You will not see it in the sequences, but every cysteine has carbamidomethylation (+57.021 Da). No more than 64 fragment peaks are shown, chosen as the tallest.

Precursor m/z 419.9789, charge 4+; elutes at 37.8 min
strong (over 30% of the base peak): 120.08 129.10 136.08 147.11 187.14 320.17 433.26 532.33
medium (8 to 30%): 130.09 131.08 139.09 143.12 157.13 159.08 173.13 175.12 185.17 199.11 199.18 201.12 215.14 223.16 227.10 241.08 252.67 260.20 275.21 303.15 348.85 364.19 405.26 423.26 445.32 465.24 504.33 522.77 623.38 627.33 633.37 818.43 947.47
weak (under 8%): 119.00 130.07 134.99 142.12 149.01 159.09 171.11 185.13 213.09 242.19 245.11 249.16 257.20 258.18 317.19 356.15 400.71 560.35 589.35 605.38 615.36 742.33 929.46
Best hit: YRIVTPEEEDGLKK (very strong)
Elemental formula: C74H121N19O25
Calculated mass: 1675.8781 Da
Share of listed intensity explained: 52%
Bond coverage: 10 of 13
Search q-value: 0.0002
Taxon: Kuenenia stuttgartiensis
Residues whose order the peaks leave open: Y1-R2, G11-L12
Fragment ions: 147.11 [y1], 275.21 [y2], 445.32 [y4], 223.16 [y4(2+)], 560.35 [y5], 818.43 [y7], 947.47 [y8], 522.77 [y9(2+)], 348.85 [y9(3+)], 320.17 [b2], 433.26 [b3], 532.33 [b4], 633.37 [b5], 317.19 [b5(2+)], 129.10 [y1-H2O], 130.09 [y1-NH3], 257.20 [y2-H2O], 258.18 [y2-NH3], 400.71 [y7-H2O(2+)], 929.46 [y8-H2O], 465.24 [y8-H2O(2+)], 303.15 [b2-NH3], 615.36 [b5-H2O], 405.26 [a3], 504.33 [a4], 356.15 [int(PEE)], 136.08 [immonium Y]

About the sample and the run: Species listed for the study: Candidatus Kuenenia stuttgartensis and Candidatus Brocadia sapporoensis. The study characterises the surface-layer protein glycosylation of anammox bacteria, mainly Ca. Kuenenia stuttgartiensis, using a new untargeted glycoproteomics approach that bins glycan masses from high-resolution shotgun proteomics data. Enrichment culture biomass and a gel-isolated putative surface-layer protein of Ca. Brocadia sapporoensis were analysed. Digestion enzyme: trypsin. Run on Q Exactive, fragmented with HCD.